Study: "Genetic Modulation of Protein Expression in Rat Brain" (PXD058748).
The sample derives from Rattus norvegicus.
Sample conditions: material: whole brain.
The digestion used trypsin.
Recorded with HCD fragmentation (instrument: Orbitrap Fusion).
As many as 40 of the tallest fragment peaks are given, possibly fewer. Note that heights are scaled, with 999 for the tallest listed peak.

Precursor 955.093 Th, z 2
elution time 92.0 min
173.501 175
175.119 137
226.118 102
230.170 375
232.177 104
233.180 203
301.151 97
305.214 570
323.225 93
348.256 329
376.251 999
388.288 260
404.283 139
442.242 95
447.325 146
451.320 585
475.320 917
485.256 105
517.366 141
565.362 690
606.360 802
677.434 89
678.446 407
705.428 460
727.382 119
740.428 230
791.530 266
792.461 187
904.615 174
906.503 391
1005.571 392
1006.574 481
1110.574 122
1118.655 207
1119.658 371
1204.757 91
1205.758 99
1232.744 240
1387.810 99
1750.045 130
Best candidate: [+304.2071]-AVMVSNVLLINK[+304.2071]
How sure: almost certain
Mods: a TMTpro tag on the N-terminus and a TMTpro tag on K12
Molecular formula: C74[13C]14H155N17[15N]4O22S
Explained intensity: 72%
Cleavages seen: 11 of 11
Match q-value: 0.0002
From protein: Guanine deaminase (Gda, Q9WTT6)
Location: 346-357
Organism: Rattus norvegicus
Fragment assignments: int. VSN 301.151, tag ion 305.214, a1 348.256, b1 376.251, a2 447.325, y1 451.320, b2 475.320, y2 565.362, b3 606.360, a4 677.434, y3 678.446, b4 705.428, y4 791.530, b5 792.461, y5 904.615, b6 906.503, b7 1005.571, b7 isotope 1006.574, b8 1118.655, y8 1204.757, y8 isotope 1205.758